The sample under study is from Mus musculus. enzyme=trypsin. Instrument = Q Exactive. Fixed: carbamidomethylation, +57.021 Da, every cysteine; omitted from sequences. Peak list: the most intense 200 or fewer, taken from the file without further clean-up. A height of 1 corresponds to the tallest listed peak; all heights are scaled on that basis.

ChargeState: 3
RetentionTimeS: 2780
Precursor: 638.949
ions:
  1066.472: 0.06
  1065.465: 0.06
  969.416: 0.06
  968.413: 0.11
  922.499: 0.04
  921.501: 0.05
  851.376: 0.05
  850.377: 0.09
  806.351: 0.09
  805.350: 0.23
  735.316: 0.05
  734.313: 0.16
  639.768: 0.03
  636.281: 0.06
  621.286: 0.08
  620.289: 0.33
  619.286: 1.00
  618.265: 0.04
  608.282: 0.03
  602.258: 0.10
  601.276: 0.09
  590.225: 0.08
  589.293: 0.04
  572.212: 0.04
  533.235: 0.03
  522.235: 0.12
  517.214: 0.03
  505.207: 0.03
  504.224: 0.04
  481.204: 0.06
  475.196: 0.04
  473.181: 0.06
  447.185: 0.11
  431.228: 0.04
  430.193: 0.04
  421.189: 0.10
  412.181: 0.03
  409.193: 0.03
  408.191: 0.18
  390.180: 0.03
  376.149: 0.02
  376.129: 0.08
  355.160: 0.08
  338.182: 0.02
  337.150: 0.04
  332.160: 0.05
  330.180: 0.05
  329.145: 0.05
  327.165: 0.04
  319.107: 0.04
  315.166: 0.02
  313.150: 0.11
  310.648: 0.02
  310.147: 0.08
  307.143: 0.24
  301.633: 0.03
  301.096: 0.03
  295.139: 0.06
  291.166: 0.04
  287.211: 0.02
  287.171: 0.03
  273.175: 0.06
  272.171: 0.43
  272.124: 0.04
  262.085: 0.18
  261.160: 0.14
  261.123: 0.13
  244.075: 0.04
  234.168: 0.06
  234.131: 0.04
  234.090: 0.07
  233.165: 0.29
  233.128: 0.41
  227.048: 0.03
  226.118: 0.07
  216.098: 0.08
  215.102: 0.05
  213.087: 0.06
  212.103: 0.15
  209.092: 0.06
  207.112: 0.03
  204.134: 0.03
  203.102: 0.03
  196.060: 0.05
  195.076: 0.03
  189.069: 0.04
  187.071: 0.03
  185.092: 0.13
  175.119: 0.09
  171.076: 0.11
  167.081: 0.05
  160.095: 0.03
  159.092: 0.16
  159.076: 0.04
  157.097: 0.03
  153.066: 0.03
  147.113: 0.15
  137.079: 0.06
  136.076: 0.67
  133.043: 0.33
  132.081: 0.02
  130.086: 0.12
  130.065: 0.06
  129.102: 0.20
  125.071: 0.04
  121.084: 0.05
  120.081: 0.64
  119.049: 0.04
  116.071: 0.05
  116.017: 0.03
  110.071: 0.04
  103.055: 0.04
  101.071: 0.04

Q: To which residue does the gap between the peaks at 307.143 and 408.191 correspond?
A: The separation is 101.048, consistent with threonine (T) at residue mass 101.048.

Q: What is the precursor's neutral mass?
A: M = (m/z − 1.00728) × 3 = 1913.825 Da.

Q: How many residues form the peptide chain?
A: It has 17 residues.

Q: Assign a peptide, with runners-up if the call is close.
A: {"FLCTGGVDPYADPNTCK": "99%"}

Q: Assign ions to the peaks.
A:
ion	m/z
immonium F	120.081
immonium F 13C	121.084
y1-H2O	129.102
y1-NH3	130.086
immonium C(cam)	133.043
immonium Y	136.076
immonium Y 13C	137.079
y1	147.113
int(GV)	157.097
int(TG)	159.076
int(DP-CO)	185.092
int(AD)	187.071
int(PN)	212.103
int(DP)	213.087
int(VD)	215.102
int(NT)	216.098
int(PY-CO)	233.128
a2	233.165
int(CT-CO)	234.090
int(PY-CO) 13C	234.131
a2 13C	234.168
int(CT-H2O)	244.075
int(PY)	261.123
b2	261.160
int(CT)	262.085
int(GVD)	272.124
int(PNT-H2O)	295.139
int(CTG-H2O)	301.096
y5-NH3^2+	301.633
y2	307.143
y5^2+	310.147
y5^2+ 13C	310.648
int(PNT)	313.150
int(TGGV)	315.166
int(CTG)	319.107
int(GGVD)	329.145
int(PYA)	332.160
int(NTC)	376.129
int(DPY)	376.149
y3-H2O	390.180
y3	408.191
y3 13C	409.193
b3	421.189
int(DPYA)	447.185
int(PNTC)	473.181
b4-H2O	504.224
y4-NH3	505.207
b4	522.235
y9^2+	533.235
y5-H2O	601.276
y5-NH3	602.258
a6	608.282
b6-H2O	618.265
y5	619.286
y5 13C	620.289
b6	636.281
y6	734.313
y6 13C	735.316
y7	805.350
y7 13C	806.351
b8	850.377
b8 13C	851.376
y8	968.413
y8 13C	969.416
y9	1065.465
y9 13C	1066.472

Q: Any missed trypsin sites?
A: Zero missed sites.

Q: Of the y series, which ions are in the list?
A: y1, y2, y3, y5, y6, y7, y8 and y9.

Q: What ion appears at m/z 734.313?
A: The peak at m/z 734.313 is assigned to y6, which represents the last 6 residues (DPNTCK), charge 1+.